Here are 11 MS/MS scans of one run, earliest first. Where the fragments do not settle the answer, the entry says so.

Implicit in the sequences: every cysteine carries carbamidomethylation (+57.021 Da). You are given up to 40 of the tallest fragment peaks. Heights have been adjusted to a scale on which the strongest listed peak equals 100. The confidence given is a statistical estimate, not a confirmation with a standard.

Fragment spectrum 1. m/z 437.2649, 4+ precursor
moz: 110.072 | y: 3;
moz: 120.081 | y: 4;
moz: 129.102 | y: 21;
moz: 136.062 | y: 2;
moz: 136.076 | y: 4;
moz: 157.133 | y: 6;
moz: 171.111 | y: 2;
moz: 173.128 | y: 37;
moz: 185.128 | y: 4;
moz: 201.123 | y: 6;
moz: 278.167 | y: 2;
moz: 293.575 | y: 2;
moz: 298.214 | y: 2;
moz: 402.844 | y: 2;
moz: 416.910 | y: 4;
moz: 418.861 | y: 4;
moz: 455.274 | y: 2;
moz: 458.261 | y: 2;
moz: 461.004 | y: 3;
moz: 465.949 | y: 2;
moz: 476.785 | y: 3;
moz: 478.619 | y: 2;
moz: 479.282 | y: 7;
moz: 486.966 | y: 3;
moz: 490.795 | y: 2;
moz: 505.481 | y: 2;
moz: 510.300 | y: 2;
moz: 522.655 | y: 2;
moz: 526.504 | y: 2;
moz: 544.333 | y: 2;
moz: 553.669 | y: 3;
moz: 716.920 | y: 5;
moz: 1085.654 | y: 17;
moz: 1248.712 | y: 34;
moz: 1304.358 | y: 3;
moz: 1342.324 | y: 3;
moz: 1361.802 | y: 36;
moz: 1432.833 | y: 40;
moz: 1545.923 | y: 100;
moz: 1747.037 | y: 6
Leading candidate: SLLALYKGKKERPRS
Estimated confidence: almost certain, 99%
Not ruled out: none found
Molecular formula: C78H136N24O21
Fragment assignments: {"479.282": "y8++", "1085.654": "y9", "1248.712": "y10", "416.910": "y10+++", "1361.802": "y11", "1432.833": "y12", "716.920": "y12++", "1545.923": "y13", "553.669": "y14+++", "201.123": "b2", "173.128": "a2", "157.133": "LA-CO internal", "185.128": "LA internal", "298.214": "LLA internal", "136.076": "immonium Y"}

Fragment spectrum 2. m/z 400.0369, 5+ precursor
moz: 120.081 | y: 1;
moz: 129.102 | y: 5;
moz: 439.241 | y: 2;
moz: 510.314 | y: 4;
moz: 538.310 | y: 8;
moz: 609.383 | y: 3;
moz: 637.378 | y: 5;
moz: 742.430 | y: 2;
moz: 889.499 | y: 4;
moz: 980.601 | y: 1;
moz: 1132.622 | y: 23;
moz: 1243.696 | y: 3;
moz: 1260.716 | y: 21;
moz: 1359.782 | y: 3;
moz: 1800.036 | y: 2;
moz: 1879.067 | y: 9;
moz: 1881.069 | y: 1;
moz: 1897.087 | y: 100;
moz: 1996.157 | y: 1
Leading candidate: VPRGQVVKGSVFLRNPSR
Estimated confidence: highly likely, 90%
Not ruled out: none found
Molecular formula: C88H150N30O23
Fragment assignments: {"742.430": "y6", "889.499": "y7", "1132.622": "y10", "1260.716": "y11", "1359.782": "y12", "1800.036": "y16", "1897.087": "y17", "538.310": "b5", "637.378": "b6", "1243.696": "y11-NH3", "1879.067": "y17-H2O", "510.314": "a5", "609.383": "a6", "1996.157": "p", "439.241": "PRGQ internal", "120.081": "immonium F"}

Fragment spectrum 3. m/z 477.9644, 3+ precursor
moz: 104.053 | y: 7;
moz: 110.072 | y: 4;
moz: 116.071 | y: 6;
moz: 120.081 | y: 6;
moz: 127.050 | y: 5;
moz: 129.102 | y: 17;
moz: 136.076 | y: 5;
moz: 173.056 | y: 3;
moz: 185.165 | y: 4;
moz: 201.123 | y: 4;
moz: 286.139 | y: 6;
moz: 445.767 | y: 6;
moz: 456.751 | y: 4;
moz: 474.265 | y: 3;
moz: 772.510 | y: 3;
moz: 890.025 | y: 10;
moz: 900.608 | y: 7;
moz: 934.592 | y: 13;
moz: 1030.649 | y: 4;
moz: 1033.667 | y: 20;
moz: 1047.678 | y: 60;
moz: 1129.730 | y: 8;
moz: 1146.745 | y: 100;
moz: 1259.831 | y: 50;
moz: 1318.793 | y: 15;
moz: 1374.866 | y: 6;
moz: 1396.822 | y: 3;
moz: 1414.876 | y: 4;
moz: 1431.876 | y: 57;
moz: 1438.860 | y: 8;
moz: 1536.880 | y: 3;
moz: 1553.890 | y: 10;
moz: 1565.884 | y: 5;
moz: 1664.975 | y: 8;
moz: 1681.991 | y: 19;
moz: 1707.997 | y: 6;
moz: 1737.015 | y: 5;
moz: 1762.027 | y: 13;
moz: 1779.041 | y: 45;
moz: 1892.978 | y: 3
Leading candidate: GDIVFKRISKRI
Estimated confidence: almost certain, 99%
Not ruled out: none found
Molecular formula: C65H114N20O16
Fragment assignments: {"772.510": "y6", "900.608": "y7", "1047.678": "y8", "1146.745": "y9", "1259.831": "y10", "1374.866": "y11", "173.056": "b2", "286.139": "b3", "1030.649": "y8-NH3", "1431.876": "p", "201.123": "IS internal", "120.081": "immonium F"}

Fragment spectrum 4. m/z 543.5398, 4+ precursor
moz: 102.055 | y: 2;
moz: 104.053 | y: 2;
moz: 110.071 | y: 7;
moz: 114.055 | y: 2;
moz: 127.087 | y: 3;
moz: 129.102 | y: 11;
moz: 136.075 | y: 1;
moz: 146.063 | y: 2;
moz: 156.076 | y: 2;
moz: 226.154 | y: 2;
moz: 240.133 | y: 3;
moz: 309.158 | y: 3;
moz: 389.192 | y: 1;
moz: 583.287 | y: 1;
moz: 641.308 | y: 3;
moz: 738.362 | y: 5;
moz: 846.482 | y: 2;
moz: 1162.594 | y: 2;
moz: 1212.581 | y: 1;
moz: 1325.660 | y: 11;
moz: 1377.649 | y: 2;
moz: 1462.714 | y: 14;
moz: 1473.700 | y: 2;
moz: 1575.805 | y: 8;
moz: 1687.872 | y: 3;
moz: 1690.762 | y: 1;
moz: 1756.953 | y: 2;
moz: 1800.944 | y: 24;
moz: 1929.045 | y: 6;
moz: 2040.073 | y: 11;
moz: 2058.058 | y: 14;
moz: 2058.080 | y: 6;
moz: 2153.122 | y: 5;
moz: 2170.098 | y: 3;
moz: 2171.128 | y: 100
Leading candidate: [Acetyl]-AEKPKLHYSNIRGRMESI
Estimated confidence: highly likely, 90%
Not ruled out: none found
Molecular formula: C94H155N29O28S
Fragment assignments: {"1162.594": "y10", "1325.660": "y11", "1462.714": "y12", "1575.805": "y13", "1800.944": "y15", "1929.045": "y16", "2058.080": "y17", "114.055": "b1", "846.482": "b7", "309.158": "y5-H2O++", "2171.128": "p", "102.055": "immonium E", "104.053": "immonium M", "110.071": "immonium H", "136.075": "immonium Y"}

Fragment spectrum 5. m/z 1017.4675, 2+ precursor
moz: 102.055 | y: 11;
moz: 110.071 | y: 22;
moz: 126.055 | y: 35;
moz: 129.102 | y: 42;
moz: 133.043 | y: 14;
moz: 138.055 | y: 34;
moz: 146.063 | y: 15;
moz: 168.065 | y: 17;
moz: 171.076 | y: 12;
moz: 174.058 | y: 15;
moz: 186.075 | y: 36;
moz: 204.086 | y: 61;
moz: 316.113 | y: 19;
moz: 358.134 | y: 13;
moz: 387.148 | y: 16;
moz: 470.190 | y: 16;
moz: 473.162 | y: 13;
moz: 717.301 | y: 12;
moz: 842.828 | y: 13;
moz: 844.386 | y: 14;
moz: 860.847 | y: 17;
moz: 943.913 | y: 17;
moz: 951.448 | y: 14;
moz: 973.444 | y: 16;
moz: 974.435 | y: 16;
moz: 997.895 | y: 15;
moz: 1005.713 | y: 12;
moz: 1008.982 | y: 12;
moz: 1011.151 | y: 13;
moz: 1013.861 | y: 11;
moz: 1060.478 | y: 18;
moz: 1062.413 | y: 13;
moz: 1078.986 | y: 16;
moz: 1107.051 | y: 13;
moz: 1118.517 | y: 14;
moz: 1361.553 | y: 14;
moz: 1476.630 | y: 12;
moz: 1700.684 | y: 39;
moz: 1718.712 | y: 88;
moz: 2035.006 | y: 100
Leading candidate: ADEATTQKQSGEDNQDLAI
Estimated confidence: highly likely, 90%
Not ruled out: none found
Molecular formula: C81H132N24O37
Fragment assignments: {"974.435": "y9", "316.113": "b3", "387.148": "b4", "717.301": "b7", "973.444": "b9", "1060.478": "b10", "1361.553": "b13", "1718.712": "b16", "470.190": "b5-H2O", "1700.684": "b16-H2O", "358.134": "DNQ internal", "473.162": "DNQD internal", "102.055": "immonium E"}

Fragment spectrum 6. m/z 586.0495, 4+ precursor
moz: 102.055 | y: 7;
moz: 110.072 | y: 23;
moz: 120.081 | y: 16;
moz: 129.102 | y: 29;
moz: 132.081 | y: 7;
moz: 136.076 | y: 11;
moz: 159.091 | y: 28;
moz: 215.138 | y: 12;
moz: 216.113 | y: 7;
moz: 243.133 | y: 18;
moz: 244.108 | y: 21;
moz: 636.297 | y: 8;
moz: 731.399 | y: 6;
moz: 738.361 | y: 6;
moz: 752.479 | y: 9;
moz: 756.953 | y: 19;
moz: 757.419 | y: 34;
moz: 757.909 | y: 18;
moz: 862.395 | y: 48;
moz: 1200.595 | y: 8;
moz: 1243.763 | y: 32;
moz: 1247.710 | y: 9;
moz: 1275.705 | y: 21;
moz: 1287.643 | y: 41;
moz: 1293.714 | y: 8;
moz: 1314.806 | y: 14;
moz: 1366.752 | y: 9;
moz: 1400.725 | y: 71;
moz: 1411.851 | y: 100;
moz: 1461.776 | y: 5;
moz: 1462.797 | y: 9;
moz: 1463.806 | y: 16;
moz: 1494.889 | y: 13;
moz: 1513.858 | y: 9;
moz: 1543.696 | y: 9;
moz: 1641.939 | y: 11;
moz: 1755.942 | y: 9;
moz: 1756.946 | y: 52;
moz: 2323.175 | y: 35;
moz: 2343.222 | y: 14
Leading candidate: EWKKLIMVQHWPETVCEK
Estimated confidence: about even, 60%
Not ruled out: none found
Fragment assignments: {"636.297": "y5", "862.395": "y7", "1543.696": "y12", "1293.714": "b10", "129.102": "y1-H2O", "1275.705": "b10-H2O", "1461.776": "b11-H2O", "731.399": "b11-H2O++", "102.055": "a1", "110.072": "immonium H", "159.091": "immonium W"}

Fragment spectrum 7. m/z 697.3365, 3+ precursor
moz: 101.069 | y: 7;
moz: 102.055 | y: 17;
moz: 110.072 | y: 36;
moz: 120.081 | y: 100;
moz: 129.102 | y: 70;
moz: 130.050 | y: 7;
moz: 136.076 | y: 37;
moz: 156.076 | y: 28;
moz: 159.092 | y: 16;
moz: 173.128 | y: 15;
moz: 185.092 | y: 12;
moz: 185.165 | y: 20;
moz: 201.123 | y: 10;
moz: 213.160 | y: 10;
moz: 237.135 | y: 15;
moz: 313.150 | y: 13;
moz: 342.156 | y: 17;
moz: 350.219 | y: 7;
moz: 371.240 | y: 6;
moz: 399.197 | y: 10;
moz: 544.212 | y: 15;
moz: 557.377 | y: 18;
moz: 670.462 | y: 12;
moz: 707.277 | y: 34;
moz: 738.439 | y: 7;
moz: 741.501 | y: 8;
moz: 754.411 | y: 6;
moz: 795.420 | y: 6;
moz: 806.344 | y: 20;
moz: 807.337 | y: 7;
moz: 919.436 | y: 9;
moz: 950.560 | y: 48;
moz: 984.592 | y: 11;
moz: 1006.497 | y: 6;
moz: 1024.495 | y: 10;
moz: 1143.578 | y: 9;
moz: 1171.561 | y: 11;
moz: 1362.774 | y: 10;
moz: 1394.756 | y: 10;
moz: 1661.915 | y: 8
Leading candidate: SIKTDSTFSGFLVYSDWH
Estimated confidence: highly likely, 90%
Not ruled out: none found
Molecular formula: C97H136N22O30
Fragment assignments: {"156.076": "y1", "342.156": "y2", "544.212": "y4", "707.277": "y5", "806.344": "y6", "919.436": "y7", "201.123": "b2", "1024.495": "b10", "1171.561": "b11", "173.128": "a2", "185.165": "LV-CO internal", "213.160": "LV internal", "110.072": "immonium H", "120.081": "immonium F", "136.076": "immonium Y", "159.092": "immonium W"}

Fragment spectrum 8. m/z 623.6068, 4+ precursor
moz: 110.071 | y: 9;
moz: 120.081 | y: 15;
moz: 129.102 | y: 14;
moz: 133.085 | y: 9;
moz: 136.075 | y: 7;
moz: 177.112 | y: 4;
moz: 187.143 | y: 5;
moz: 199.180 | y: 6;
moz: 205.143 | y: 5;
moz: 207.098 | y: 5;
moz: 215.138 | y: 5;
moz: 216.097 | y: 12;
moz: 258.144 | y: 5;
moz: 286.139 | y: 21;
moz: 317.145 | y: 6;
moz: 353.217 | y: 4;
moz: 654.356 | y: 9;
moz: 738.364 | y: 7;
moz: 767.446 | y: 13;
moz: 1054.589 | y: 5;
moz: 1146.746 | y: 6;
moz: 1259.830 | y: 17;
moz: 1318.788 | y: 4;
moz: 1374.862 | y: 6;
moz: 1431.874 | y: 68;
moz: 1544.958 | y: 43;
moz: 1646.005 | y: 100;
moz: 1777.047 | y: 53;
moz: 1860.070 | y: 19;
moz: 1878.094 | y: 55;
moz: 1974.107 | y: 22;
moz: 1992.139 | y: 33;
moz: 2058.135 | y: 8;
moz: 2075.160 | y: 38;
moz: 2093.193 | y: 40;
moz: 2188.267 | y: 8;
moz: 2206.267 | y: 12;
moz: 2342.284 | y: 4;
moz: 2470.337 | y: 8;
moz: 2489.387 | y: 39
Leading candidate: GDIITNTMTLGDIVFKRISKRI
Estimated confidence: almost certain, 99%
Not ruled out: none found
Molecular formula: C110H191N31O32S
Fragment assignments: {"1146.746": "y9", "1259.830": "y10", "1374.862": "y11", "1431.874": "y12", "1544.958": "y13", "1646.005": "y14", "1777.047": "y15", "1878.094": "y16", "1992.139": "y17", "2093.193": "y18", "2206.267": "y19", "286.139": "b3", "1860.070": "y16-H2O", "2075.160": "y18-H2O", "2188.267": "y19-H2O", "2342.284": "b21-H2O", "258.144": "a3", "187.143": "IT-CO internal", "215.138": "IT internal", "216.097": "TN internal", "317.145": "TNT internal", "120.081": "immonium F"}

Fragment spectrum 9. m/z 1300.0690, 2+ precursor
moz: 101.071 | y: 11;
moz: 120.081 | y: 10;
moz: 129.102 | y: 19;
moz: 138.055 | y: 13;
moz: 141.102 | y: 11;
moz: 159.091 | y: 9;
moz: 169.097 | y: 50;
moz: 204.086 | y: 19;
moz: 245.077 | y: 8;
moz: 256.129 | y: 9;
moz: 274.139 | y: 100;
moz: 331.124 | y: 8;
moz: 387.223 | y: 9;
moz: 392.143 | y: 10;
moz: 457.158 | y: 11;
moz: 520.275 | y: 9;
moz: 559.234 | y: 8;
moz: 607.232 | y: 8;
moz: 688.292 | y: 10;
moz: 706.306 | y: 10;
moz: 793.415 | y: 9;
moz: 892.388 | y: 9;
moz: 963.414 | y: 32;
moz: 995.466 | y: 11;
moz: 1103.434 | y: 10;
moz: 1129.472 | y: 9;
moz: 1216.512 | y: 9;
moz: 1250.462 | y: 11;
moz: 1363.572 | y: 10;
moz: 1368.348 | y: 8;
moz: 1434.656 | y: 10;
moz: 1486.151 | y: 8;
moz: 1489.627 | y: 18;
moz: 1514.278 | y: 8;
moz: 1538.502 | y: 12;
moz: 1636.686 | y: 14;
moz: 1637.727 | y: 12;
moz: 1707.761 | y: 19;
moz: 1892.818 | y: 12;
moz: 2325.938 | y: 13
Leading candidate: VSQDEFWAFSYDEMAKYDLPAS
Estimated confidence: highly likely, 90%
Not ruled out: none found
Molecular formula: C119H163N25O39S
Fragment assignments: {"274.139": "y3", "387.223": "y4", "793.415": "y7", "1489.627": "y13", "1707.761": "y15", "559.234": "b5", "706.306": "b6", "892.388": "b7", "963.414": "b8", "256.129": "y3-H2O", "169.097": "b2-H2O", "688.292": "b6-H2O", "245.077": "DE internal", "331.124": "SQD internal", "392.143": "DEF internal", "520.275": "KYDL internal", "101.071": "immonium Q", "120.081": "immonium F", "159.091": "immonium W"}

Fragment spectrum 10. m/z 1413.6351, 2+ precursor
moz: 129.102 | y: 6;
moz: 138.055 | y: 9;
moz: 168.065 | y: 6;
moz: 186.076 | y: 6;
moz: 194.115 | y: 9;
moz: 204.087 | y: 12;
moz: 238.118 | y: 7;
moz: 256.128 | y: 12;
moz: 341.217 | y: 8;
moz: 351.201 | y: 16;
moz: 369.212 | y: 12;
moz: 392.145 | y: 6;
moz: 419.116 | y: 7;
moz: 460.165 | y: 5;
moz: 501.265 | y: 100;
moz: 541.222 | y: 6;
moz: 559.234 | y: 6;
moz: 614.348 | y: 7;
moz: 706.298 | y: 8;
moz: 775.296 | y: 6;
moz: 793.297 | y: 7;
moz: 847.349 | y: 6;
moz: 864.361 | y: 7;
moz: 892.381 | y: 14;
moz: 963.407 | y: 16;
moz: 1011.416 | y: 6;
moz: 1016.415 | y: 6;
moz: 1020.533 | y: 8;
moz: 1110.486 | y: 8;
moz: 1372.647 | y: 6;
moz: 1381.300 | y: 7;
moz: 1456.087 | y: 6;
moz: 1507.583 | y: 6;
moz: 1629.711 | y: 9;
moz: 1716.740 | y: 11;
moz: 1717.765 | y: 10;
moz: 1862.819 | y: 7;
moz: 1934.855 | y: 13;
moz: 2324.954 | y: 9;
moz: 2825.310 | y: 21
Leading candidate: VSQDEFWAFSYDEMAKYDLPASIN
Estimated confidence: highly likely, 90%
Not ruled out: none found
Molecular formula: C129H180N28O42S
Fragment assignments: {"501.265": "y5", "614.348": "y6", "1020.533": "y9", "559.234": "b5", "706.298": "b6", "892.381": "b7", "1110.486": "b9", "541.222": "b5-H2O", "238.118": "PAS-H2O internal", "256.128": "PAS internal", "369.212": "LPAS internal", "392.145": "DEF internal", "460.165": "SQDE internal"}

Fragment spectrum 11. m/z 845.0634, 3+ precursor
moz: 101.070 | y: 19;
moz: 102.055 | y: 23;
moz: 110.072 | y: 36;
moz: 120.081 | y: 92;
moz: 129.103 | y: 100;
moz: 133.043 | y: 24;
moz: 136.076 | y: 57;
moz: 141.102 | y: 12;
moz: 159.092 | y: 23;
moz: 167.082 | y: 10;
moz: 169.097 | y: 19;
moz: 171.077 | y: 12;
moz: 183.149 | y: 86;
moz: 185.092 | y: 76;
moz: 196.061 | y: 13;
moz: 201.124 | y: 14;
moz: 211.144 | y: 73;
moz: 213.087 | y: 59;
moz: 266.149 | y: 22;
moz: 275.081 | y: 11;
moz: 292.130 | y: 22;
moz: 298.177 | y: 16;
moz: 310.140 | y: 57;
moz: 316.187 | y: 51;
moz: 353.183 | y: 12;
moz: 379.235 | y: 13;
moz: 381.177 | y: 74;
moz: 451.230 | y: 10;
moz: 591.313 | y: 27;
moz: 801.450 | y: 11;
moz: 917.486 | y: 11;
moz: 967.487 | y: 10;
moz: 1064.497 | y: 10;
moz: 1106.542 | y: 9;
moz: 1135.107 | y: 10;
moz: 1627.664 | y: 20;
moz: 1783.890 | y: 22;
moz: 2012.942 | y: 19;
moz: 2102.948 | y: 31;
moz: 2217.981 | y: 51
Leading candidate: DPPAPLPLVIWHGMGDSCCNPLS
Estimated confidence: highly likely, 90%
Not ruled out: none found
Molecular formula: C111H169N29O33S3
Fragment assignments: {"316.187": "y3", "213.087": "b2", "310.140": "b3", "381.177": "b4", "591.313": "b6", "801.450": "b8", "1783.890": "b17", "2217.981": "b20", "201.124": "y2-H2O", "298.177": "y3-H2O", "292.130": "b3-H2O", "185.092": "a2", "353.183": "a4", "141.102": "PA-CO internal", "169.097": "PA internal", "183.149": "PL-CO internal", "211.144": "PL internal", "266.149": "PPA internal", "275.081": "CN internal", "379.235": "PAPL internal", "110.072": "immonium H", "133.043": "immonium C(cam)", "159.092": "immonium W"}

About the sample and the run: Sample source (organism): Homo sapiens. Biopsies were homogenised in 6 M guanidine HCl, proteins were precipitated with 80% acetonitrile, and peptides were cleaned by HLB micro-elution SPE, then reduced and alkylated. Nano/normal-flow LC-MS/MS ran on a Q Exactive Plus with data-dependent acquisition; peptides were identified in Peaks. Sample conditions: material: jejunum biopsy tissue; extract: peptides, guanidine HCl homogenate, acetonitrile precipitation, HLB solid phase extraction, reduced and alkylated. Note that the peptides were measured with no protease digestion.